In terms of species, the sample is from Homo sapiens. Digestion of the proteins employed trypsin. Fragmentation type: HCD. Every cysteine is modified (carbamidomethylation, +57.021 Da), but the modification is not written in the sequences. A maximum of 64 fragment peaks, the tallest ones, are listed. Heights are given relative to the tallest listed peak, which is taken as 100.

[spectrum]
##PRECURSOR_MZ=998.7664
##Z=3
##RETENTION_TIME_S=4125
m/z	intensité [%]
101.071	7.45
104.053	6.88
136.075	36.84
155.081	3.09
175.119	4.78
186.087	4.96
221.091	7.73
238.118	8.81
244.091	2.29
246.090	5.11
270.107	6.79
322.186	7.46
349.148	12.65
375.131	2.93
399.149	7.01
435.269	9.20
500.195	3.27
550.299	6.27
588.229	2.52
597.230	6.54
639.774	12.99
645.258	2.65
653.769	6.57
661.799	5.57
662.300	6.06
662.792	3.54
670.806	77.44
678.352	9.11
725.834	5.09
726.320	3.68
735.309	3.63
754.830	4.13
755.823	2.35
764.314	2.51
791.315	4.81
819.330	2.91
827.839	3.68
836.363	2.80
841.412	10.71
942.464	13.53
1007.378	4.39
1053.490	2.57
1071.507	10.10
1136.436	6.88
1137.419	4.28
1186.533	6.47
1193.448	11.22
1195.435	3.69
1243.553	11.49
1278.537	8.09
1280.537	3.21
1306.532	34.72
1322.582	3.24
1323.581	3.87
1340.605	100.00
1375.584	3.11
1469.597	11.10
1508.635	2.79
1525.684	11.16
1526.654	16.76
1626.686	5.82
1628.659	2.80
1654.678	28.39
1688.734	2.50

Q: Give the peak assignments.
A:
y11: 1340.605
y11²⁺: 670.806
Y immonium: 136.075
b11: 1306.532
b14: 1654.678
y7: 942.464
internal-YGQ: 349.148
y10: 1243.553
b10: 1193.448
y13: 1525.684
b12: 1469.597
y6: 841.412
y8: 1071.507
y3: 435.269
y5: 678.352
a11: 1278.537
internal-YG: 221.091
y2: 322.186
Q immonium: 101.071
internal-PGDE: 399.149
b9: 1136.436
M immonium: 104.053
internal-PGD: 270.107
b11²⁺: 653.769
b10²⁺: 597.230
y9: 1186.533
y4: 550.299
y11-NH3²⁺: 662.300
a14: 1626.686
y11-H2O²⁺: 661.799
b2: 246.090
y12-H2O²⁺: 725.834
internal-GQ: 186.087
b6: 791.315
y1: 175.119
b8: 1007.378
y13-NH3²⁺: 754.830
y11-NH3: 1323.581
y12-NH3²⁺: 726.320
b14²⁺: 827.839
b12²⁺: 735.309
internal-PGDET: 500.195
y11-H2O: 1322.582
internal-PG: 155.081
b3: 375.131
b14-NH3²⁺: 819.330
y14-NH3²⁺: 836.363
b11-NH3²⁺: 645.258
y8-H2O: 1053.490
b10-H2O²⁺: 588.229
y14: 1688.734
internal-NE: 244.091

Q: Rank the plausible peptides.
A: MNEEMRESEGLYGQPGDETYQDIFR (confident)

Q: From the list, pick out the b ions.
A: b2, b3, b6, b8, b9, b10, b11, b12 and b14.

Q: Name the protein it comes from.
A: Arf-GAP with coiled-coil, ANK repeat and PH domain-containing protein 2 (ACAP2, Q15057), residues 731 to 755.